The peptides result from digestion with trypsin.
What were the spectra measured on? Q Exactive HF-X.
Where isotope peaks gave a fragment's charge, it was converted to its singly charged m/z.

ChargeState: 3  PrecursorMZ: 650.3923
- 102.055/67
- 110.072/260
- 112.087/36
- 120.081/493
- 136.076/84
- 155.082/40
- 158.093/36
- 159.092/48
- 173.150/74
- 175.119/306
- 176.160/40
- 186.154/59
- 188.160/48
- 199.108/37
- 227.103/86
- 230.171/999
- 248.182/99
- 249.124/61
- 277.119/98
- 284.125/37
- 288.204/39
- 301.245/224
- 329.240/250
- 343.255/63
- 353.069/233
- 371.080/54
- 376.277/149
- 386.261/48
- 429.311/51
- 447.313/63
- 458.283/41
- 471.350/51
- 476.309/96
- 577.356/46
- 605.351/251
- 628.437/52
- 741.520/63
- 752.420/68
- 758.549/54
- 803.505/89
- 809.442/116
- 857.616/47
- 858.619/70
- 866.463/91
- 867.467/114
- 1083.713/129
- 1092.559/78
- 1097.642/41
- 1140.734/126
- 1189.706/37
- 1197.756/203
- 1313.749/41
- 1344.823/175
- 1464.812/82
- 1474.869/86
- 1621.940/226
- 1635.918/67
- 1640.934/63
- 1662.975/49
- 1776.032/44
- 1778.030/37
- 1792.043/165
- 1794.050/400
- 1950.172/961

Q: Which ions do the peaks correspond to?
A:
175.12: y1
288.20: y2
758.55: y4
857.62: y5
429.31: y5^2
1083.71: y7
1140.73: y8
1197.76: y9
1344.82: y10
329.24: b1
476.31: b2
605.35: b3
752.42: b4
809.44: b5
866.46: b6
1092.56: b8
158.09: y1-NH3
628.44: y3-NH3
741.52: y4-NH3
301.25: a1
577.36: a3
284.13: internal GPE
102.06: imm. E
112.09: imm. R-NH3
120.08: imm. F
230.17: cleaved tag

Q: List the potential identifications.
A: (tmt)-VFEFGGPEVLK(tmt)LR (99%)

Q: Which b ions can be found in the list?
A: b1, b2, b3, b4, b5, b6 and b8.

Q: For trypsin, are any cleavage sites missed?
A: 1 skipped, after K11.

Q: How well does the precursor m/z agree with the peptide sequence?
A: Error in ppm: 0.0 (calculated m/z 650.3923).

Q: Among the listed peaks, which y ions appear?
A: y1, y2, y4, y5, y7, y8, y9 and y10.